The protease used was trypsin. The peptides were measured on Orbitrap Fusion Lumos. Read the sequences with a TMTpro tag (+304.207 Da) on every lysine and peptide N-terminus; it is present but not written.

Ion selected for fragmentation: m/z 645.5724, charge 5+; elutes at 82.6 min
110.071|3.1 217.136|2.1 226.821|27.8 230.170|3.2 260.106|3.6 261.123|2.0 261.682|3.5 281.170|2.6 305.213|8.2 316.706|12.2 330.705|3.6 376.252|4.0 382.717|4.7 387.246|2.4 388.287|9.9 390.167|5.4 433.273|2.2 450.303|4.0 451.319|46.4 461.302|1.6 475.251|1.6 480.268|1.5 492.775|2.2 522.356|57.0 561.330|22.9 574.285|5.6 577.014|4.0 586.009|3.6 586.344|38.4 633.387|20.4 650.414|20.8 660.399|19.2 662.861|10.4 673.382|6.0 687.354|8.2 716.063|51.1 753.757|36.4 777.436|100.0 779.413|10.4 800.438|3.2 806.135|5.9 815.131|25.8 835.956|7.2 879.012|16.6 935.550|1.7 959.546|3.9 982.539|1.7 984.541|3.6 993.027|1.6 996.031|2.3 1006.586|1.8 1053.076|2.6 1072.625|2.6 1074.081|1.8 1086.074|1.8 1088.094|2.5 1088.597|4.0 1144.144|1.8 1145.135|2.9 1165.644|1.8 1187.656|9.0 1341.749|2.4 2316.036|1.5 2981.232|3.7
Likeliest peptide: AGQVLGELDHKPYEIALMQAK - high
Mods: only the fixed ones | Formula: C127[13C]21H242N30[15N]6O40S | Calculated mass: 3222.8256 Da | Error: -0.0 ppm | Matched intensity: 77% | Cleavages seen: 16 of 20 | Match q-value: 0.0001 | Precursor neutral mass: 3222.826 Da
Ion assignments: {"imm(H)": 110.07, "internal MQ": 260.11, "internal PY": 261.12, "y2++": 261.68, "whole tag": 305.21, "b1": 376.25, "y4-NH3++": 382.72, "internal PYE": 390.17, "b2": 433.27, "y1": 451.32, "y2": 522.36, "b3": 561.33, "internal PYEIA": 574.29, "b11+++": 586.34, "y3-NH3": 633.39, "y3": 650.41, "b4": 660.40, "b10++": 662.86, "b14+++": 716.06, "b15+++": 753.76, "b16+++": 777.44, "b17+++": 815.13, "b11++": 879.01, "b7": 959.55, "b8": 1072.63, "b16++": 1165.64, "b9": 1187.66}